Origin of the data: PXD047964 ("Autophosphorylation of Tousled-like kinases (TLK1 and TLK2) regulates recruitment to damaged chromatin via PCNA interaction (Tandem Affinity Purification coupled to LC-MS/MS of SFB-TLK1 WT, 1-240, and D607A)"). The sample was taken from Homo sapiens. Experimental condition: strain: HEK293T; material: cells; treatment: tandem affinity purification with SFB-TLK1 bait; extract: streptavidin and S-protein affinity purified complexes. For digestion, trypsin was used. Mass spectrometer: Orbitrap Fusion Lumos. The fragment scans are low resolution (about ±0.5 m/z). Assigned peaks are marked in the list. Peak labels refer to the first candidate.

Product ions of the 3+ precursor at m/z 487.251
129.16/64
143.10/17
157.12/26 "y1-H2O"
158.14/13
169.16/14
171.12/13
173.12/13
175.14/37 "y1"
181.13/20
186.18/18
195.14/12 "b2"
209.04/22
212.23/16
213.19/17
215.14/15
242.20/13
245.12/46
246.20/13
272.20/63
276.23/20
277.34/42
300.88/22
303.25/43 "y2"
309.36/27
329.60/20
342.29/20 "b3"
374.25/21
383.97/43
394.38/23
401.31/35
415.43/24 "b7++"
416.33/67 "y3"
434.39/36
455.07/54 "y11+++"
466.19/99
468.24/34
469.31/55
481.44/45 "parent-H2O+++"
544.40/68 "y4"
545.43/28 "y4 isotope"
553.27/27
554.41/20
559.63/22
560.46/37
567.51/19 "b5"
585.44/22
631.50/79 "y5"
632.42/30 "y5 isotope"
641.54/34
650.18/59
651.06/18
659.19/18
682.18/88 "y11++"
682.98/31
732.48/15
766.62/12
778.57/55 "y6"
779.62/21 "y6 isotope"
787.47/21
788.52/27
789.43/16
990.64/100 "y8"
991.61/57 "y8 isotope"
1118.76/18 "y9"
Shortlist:
#1 PPM(ox)KPDFSQLQR 98%
Bonds covered: 11 of 11 | Protein's organism: Homo sapiens | Peptide ends: one end was not made by the enzyme | Order not shown by the fragments: none